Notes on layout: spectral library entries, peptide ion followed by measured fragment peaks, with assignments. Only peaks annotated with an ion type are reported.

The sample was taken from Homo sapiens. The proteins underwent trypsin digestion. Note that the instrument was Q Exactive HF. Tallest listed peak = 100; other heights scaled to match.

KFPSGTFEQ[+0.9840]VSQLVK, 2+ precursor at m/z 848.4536
120.0809; 22 (F immonium)
129.1023; 100 (y1-18)
130.0868; 11 (y1-17)
131.0821; 3 (int GT-28)
147.1128; 19 (y1)
159.0771; 3 (int GT)
185.0923; 7 (int PS)
246.1809; 13 (y2)
276.1700; 21 (b2)
315.1661; 3 (int VSQ)
343.1602; 8 (int PSGT)
359.2650; 3 (y3)
487.3276; 3 (y4)
574.3561; 14 (y5)
673.4241; 6 (y6)
701.8618; 6 (y13-18^2+)
710.8698; 58 (y13^2+)
775.3952; 5 (b14^2+)
784.4033; 18 (y14^2+)
802.4663; 10 (y7)
839.4476; 9 (precursor-18^2+)
931.5160; 11 (y8)
1023.4828; 3 (b9)
1122.5527; 3 (b10)
1179.6249; 3 (y10)
1236.6479; 18 (y11)
1323.6788; 20 (y12)
1337.6350; 7 (b12)
1420.7318; 75 (y13)
1450.7266; 8 (b13)
1567.8033; 8 (y14)
Estimated confidence: confident, 99%

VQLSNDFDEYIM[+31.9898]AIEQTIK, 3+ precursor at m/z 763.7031
207.0788; 7 (int M[+31.9898]A-28)
211.1074; 13 (b2-17)
228.1334; 55 (b2)
235.0740; 13 (int M[+31.9898]A)
243.1331; 7 (int IE)
245.0767; 14 (int DE)
249.1239; 4 (int IM[+31.9898]-28)
260.1964; 17 (y2)
263.1009; 5 (int DF)
277.1214; 13 (int IM[+31.9898])
317.1060; 5 (int SND)
341.2177; 17 (b3)
348.1565; 11 (int IM[+31.9898]A)
361.2430; 22 (y3)
408.1364; 4 (int DEY)
440.1842; 4 (int YIM[+31.9898])
471.2904; 5 (y4-18)
472.2725; 13 (y4-17)
489.3039; 22 (y4)
525.2688; 4 (b5-17)
600.3311; 11 (y5-18)
601.3257; 5 (y5-17)
618.3445; 76 (y5)
657.3169; 18 (b6)
731.4295; 53 (y6)
802.4681; 83 (y7)
919.4128; 16 (b8)
948.4640; 6 (y8-17)
965.4951; 100 (y8)
1030.4528; 11 (b9-18)
1031.4326; 21 (b9-17)
1048.4521; 52 (b9)
1078.5852; 32 (y9)
1193.5070; 5 (b10-18)
1194.5040; 13 (b10-17)
1211.5176; 27 (b10)
1241.6445; 11 (y10)
Estimated confidence: probable, 90%

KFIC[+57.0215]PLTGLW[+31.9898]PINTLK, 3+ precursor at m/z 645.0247
143.1176; 11 (int GL-28)
147.1123; 17 (y1)
159.0910; 4 (W immonium)
171.1124; 8 (int GL)
183.1493; 15 (int PL-28)
200.1393; 21 (int IN-28)
211.1437; 9 (int PL)
216.0977; 3 (int NT)
228.1343; 3 (int IN)
260.1950; 4 (y2)
294.1790; 8 (int PLT-18)
312.1903; 3 (int PLT)
325.1854; 8 (int PIN)
343.2134; 9 (y6^2+)
369.2141; 5 (int PLTG)
371.1726; 4 (int IC[+57.0215]P)
426.2329; 9 (int PINT)
450.2511; 3 (b8-18^2+)
475.2838; 13 (y4)
549.2848; 26 (b4)
588.3772; 17 (y5)
685.4231; 100 (y6)
759.4161; 9 (b6)
860.4612; 9 (b7)
885.4765; 12 (y7-18)
899.4769; 3 (b8-18)
903.4918; 15 (y7)
917.4909; 29 (b8)
1030.5714; 16 (b9)
1073.5919; 5 (y9)
1174.6415; 3 (y10)
Estimated confidence: probable, 90%